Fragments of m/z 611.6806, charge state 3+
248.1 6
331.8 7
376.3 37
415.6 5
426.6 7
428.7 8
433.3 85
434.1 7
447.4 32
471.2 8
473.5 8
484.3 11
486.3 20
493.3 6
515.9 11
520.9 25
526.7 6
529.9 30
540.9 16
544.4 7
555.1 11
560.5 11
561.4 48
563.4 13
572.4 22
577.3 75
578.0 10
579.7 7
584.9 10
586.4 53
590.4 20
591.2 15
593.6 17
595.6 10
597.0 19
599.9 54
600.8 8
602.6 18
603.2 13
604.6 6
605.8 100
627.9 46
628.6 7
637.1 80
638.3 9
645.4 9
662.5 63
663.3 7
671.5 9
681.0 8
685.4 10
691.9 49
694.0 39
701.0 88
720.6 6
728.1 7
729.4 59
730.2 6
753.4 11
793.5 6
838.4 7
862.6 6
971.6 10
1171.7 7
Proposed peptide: [+229.1629]-QHTFIDSLTQGK[+229.1629] - 99%
Formula: C76[13C]8H135N19[15N]2O24 | Precursor mass error: +0.1 ppm | Explained intensity: 66% | Taxon: Mus musculus | Observed mass: 1832.020 Da | Order not shown by the fragments: Q1-H2, T3-I5
Explained peaks: y1 at 376.3, y2 at 433.3, y3 at 561.4, y4 at 662.5, y4(2+) at 331.8, y6 at 862.6, b2(2+) at 248.1, b5(2+) at 428.7, b6 at 971.6, b6(2+) at 486.3, b7(2+) at 529.9, b8 at 1171.7, b8(2+) at 586.4, b9(2+) at 637.1, b10(2+) at 701.0, b11(2+) at 729.4, y3-17 at 544.4, y4-17 at 645.4, b5-18 at 838.4, b7-18(2+) at 520.9, b8-18(2+) at 577.3, b9-18(2+) at 627.9, b10-18(2+) at 691.9, b11-18(2+) at 720.6, precursor-18(3+) at 605.8, y4 13C at 663.3

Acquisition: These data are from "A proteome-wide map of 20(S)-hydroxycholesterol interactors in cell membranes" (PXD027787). Source organism: Mus musculus. Recorded for this sample: strain: NIH3T3; material: cell lysate; extract: biotinylated 20(S)-hydroxycholesterol probe pulldown; method: TMT6plex labelling, real-time search. Protein cleavage by trypsin. Frag. method: CID. The fragment scans are low resolution (about ±0.5 m/z).